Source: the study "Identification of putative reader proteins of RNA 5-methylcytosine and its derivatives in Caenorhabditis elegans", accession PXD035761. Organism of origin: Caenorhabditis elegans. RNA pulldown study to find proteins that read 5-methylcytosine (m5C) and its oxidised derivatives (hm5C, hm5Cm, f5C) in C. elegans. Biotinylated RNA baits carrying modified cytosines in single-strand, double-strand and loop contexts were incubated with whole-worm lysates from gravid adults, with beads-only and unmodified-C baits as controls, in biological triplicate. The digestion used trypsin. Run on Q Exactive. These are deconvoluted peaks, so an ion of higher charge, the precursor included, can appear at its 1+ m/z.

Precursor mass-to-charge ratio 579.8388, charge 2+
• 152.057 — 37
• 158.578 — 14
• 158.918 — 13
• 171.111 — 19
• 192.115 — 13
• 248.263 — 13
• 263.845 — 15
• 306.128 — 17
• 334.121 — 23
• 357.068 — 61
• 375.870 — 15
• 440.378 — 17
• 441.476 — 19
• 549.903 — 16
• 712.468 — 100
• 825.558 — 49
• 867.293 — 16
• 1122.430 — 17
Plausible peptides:
- M[Oxidation]WITLLIPR | 85%
Chemical formula: C55H91N13O12S | Share of listed intensity explained: 40% | Backbone bonds with an ion: 2 of 8 | Organism: Caenorhabditis elegans | Observed mass: 1157.663 Da | Order taken from the database: M1-W2, T4-R9
Matched peaks: 712.47 is y6, 825.56 is y7, 334.12 is b2, 306.13 is a2